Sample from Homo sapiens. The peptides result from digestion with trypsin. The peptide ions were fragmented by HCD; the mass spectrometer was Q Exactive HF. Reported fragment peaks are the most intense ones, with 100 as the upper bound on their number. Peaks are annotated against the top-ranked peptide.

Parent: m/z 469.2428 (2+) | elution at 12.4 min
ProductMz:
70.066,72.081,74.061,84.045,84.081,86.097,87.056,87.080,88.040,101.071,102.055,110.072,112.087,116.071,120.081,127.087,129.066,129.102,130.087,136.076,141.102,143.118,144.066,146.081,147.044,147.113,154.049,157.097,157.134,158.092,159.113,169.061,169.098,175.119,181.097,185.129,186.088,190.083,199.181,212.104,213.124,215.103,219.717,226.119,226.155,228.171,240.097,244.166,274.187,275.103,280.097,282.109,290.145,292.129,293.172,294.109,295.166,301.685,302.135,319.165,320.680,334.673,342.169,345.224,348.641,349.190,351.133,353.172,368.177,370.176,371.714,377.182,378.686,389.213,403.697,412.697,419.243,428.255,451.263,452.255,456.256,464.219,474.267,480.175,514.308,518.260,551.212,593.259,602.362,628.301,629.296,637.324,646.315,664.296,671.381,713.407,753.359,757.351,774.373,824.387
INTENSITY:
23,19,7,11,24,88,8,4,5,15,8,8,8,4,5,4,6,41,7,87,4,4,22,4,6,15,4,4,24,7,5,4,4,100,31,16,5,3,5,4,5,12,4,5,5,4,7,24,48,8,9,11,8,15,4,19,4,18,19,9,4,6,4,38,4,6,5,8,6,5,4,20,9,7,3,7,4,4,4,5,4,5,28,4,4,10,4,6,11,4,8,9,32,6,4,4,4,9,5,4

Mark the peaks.
| m/z | ion |
|---|---|
| 175.119 | y1 +R |
| 274.187 | y2 +V |
| 345.224 | y3 +A |
| 474.267 | y4 +E |
| 602.362 | y5 +K |
| 301.685 | y5(2+) |
| 753.359 | y6 +C[Trioxidation] |
| 377.182 | y6(2+) |
| 824.387 | y7 +A |
| 412.697 | y7(2+) |
| 185.129 | b2 +LA |
| 464.219 | b4 +C[Trioxidation]K |
| 593.259 | b5 +E |
| 664.296 | b6 +A |
| 158.092 | y1-NH3 |
| 456.256 | y4-H2O |
| 293.172 | y5-NH3(2+) |
| 368.177 | y6-H2O(2+) |
| 403.697 | y7-H2O(2+) |
| 157.134 | a2 |
| 351.133 | internal AC[Trioxidation]K |
| 480.175 | internal AC[Trioxidation]KE |
| 72.081 | immonium V |
| 84.045 | immonium E-H2O |
| 84.081 | immonium K-NH3 |
| 86.097 | immonium L/I |
| 102.055 | immonium E |
| 112.087 | immonium R-NH3 |

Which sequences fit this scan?
LAC[Trioxidation]KEAVR
ID confidence: fairly high

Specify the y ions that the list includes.
y1, y2, y3, y4, y5, y6 and y7.

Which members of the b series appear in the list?
b2, b4, b5 and b6.

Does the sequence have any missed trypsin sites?
1, namely after K4.

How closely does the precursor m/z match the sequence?
The m/z should be 469.2422 in theory, so the error is +1.3 ppm.